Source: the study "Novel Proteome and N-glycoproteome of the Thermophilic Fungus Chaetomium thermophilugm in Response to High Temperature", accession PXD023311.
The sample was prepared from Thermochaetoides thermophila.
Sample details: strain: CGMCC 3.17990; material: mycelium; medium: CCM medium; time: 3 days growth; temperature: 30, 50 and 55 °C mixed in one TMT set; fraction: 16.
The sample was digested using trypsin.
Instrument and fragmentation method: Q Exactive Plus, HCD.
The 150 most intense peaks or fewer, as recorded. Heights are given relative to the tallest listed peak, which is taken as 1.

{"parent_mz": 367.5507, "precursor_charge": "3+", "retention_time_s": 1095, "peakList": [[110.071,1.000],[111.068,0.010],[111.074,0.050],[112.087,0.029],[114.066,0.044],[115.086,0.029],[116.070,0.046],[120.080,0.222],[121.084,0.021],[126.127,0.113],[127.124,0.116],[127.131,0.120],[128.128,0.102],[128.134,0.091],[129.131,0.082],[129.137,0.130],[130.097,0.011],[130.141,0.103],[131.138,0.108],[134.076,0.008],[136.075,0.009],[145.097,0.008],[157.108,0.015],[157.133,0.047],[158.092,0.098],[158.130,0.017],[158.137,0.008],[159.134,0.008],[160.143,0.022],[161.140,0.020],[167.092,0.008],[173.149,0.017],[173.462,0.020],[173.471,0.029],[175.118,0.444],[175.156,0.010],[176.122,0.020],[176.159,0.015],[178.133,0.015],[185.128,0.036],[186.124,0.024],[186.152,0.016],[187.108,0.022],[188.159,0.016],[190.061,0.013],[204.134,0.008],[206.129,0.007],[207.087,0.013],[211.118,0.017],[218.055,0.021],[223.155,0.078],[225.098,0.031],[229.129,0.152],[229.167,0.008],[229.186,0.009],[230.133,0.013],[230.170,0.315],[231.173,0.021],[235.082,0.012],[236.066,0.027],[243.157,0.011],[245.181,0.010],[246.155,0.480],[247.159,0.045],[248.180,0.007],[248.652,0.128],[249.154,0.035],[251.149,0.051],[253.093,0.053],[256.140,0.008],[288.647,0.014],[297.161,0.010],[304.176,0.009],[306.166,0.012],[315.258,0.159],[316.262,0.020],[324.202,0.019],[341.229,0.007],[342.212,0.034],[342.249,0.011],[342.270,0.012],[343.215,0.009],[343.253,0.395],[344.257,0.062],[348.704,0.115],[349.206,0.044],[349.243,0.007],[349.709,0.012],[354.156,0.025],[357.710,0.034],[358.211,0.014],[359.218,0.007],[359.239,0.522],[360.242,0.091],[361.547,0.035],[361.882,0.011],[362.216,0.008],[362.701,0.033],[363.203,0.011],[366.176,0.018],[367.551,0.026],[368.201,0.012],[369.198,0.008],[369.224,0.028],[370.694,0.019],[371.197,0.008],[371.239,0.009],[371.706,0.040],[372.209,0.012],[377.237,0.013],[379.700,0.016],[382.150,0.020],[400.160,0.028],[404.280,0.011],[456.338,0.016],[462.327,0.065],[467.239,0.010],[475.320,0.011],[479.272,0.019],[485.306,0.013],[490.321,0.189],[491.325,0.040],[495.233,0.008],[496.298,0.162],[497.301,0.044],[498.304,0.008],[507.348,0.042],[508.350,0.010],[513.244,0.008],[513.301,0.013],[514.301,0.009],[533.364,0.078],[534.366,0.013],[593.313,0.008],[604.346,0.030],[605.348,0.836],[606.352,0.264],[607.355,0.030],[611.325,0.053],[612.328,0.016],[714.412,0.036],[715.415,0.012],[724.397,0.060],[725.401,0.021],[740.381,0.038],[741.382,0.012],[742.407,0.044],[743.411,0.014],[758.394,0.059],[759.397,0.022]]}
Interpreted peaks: 175.12 [y1]; 246.16 [y2]; 359.24 [y3]; 496.30 [y4]; 248.65 [y4++]; 611.33 [y5]; 306.17 [y5++]; 758.39 [y6]; 379.70 [y6++]; 343.25 [b1]; 490.32 [b2]; 605.35 [b3]; 742.41 [b4]; 371.71 [b4++]; 157.11 [y1-H2O]; 158.09 [y1-NH3]; 229.13 [y2-NH3]; 341.23 [y3-H2O]; 342.21 [y3-NH3]; 479.27 [y4-NH3]; 593.31 [y5-H2O]; 297.16 [y5-H2O++]; 740.38 [y6-H2O]; 370.69 [y6-H2O++]; 724.40 [b4-H2O]; 362.70 [b4-H2O++]; 315.26 [a1]; 462.33 [a2]; 714.41 [a4]; 361.55 [prec-H2O+++]; 367.55 [prec+++]; 157.13 [int(IA-CO)]; 185.13 [int(IA)]; 223.16 [int(HI-CO)]; 225.10 [int(DH-CO)]; 251.15 [int(HI)]; 253.09 [int(DH)]; 366.18 [int(DHI)]; 400.16 [int(FDH)]; 513.24 [int(FDHI)]; 110.07 [immonium H]; 112.09 [immonium R-NH3]; 120.08 [immonium F]; 230.17 [intact tag]; 126.13 [reporter ion]; 127.12 [reporter ion]; 127.13 [reporter ion]; 128.13 [reporter ion]; 128.13 [reporter ion]; 129.13 [reporter ion]; 129.14 [reporter ion]; 130.14 [reporter ion]; 131.14 [reporter ion]; 111.07 [immonium H M+1]; 121.08 [immonium F M+1]; 158.14 [int(IA-CO) M+1]; 176.12 [y1 M+1]; 230.13 [y2-NH3 M+1]; 231.17 [intact tag M+1]; 247.16 [y2 M+1]; 249.15 [y4++ M+1]; 316.26 [a1 M+1]; 343.22 [y3-NH3 M+1]; 344.26 [b1 M+1]; 360.24 [y3 M+1]; 361.88 [prec-H2O+++ M+1]; 362.22 [prec-H2O+++ M+2]; 363.20 [b4-H2O++ M+1]; 371.20 [y6-H2O++ M+1]; 372.21 [b4++ M+1]; 491.33 [b2 M+1]; 497.30 [y4 M+1]; 498.30 [y4 M+2]; 606.35 [b3 M+1]; 607.36 [b3 M+2]; 612.33 [y5 M+1]; 715.42 [a4 M+1]; 725.40 [b4-H2O M+1]; 741.38 [y6-H2O M+1]; 743.41 [b4 M+1]; 759.40 [y6 M+1]
Assignment: [TMT6plex]-LFDHIAR (prob. 99%)
PTMs: a TMT 6/10/11-plex tag on the N-terminus
Chemical formula: C48[13C]4H82N13[15N]O12
Precursor mass error: -3.5 ppm
Matched intensity: 86%
Protein match: Conserved oligomeric Golgi complex subunit 4 (CTHT_0056620, G0SCB4)
Organism: Chaetomium thermophilum
Precursor neutral mass: 1099.630 Da